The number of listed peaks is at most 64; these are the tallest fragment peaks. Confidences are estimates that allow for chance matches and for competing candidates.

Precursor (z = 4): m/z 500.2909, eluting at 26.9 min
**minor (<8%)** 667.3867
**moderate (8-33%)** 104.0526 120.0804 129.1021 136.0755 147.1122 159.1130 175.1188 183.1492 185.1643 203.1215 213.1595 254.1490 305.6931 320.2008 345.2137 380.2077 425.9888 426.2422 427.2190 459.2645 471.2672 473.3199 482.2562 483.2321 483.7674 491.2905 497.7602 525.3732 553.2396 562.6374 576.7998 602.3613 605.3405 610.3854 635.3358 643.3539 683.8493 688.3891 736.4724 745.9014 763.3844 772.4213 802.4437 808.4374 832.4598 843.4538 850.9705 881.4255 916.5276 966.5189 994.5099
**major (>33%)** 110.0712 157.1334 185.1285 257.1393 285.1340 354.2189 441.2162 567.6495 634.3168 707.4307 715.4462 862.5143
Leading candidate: ALIPLDDRFHIPHGLKR (moderate); ALIPLDDRFHLPHGLKR (very low)
Observed mass: 1997.134 Da
Matched peaks (best match): immonium H at 110.0712, immonium F at 120.0804, a2 at 157.1334, y1 at 175.1188, b2 at 185.1285, y5^2 at 305.6931, y6^2 at 354.2189, y14^4 at 425.9888, y14^4 isotope at 426.2422, y11^3 at 459.2645, y4 at 473.3199, y14^3 at 567.6495, y15^3 at 605.3405, y11^2 at 688.3891, y6 at 707.4307, y12^2 at 745.9014, y13^2 at 802.4437, y14^2 at 850.9705

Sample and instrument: The sample was prepared from Akkermansia muciniphila ATCC BAA-835. Sample conditions: strain: MucT (ATCC BAA-835); material: cells; medium: basal medium; treatment: vehicle control; time: 21 h. Digested with trypsin. The spectra come from Orbitrap Exploris 480, and fragmentation was by HCD.